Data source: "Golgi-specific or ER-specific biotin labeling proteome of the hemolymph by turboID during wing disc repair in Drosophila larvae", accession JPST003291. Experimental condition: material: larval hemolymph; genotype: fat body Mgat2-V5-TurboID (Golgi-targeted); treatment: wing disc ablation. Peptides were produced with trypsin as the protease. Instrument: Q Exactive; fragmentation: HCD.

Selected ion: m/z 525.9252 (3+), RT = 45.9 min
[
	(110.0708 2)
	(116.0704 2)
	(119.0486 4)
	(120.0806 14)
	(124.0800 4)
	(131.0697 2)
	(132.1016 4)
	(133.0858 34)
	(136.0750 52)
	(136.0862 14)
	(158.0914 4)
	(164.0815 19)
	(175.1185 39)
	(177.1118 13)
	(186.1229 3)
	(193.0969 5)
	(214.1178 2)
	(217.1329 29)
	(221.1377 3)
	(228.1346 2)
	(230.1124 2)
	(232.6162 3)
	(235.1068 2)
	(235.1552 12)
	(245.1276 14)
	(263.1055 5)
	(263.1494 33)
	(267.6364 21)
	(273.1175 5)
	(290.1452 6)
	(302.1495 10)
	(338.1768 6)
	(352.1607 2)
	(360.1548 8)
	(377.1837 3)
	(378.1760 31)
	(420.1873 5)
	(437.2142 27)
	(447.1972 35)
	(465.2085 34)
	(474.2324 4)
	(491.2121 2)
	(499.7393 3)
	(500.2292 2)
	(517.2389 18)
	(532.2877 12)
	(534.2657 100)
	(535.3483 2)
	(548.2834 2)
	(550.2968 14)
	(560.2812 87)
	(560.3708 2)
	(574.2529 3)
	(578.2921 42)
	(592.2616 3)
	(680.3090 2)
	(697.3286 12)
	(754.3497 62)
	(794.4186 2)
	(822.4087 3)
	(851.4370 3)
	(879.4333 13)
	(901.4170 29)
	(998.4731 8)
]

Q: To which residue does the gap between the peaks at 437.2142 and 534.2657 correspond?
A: Spacing 97.0515 -> proline (P), residue mass 97.0528.

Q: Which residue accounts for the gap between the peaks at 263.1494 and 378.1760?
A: Gap 115.0266: aspartate (D), residue mass 115.0269.

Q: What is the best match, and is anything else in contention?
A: (+26)-HVDSLPFGYPFDR
Chance of being right: 90%
Other candidates: none in contention

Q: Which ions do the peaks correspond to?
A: 110.0708 -> immonium H, 120.0806 -> immonium F, 136.0750 -> immonium Y, 136.0862 -> a1, 158.0914 -> y1-NH3, 164.0815 -> b1, 175.1185 -> y1, 217.1329 -> internal PF-CO, 235.1552 -> a2, 245.1276 -> internal PF, 263.1494 -> b2, 267.6364 -> y4²⁺, 273.1175 -> y2-NH3, 290.1452 -> y2, 302.1495 -> internal PFG, 338.1768 -> b6²⁺, 360.1548 -> internal PFD, 378.1760 -> b3, 420.1873 -> y3-NH3, 437.2142 -> y3, 447.1972 -> b4-H2O, 465.2085 -> b4, 499.7393 -> y8²⁺, 517.2389 -> y4-NH3, 534.2657 -> y4, 550.2968 -> a5, 560.2812 -> b5-H2O, 578.2921 -> b5, 680.3090 -> y5-NH3, 697.3286 -> y5, 754.3497 -> y6, 794.4186 -> a7, 822.4087 -> b7, 851.4370 -> a8, 879.4333 -> b8, 901.4170 -> y7, 998.4731 -> y8

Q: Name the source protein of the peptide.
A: Larval serum protein 1 alpha chain (Lsp1alpha, P11995), residues 749 to 761.

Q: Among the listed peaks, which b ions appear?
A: b1, b2, b3, b4, b5, b6, b7 and b8.

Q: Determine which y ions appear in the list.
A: y1, y2, y3, y4, y5, y6, y7 and y8.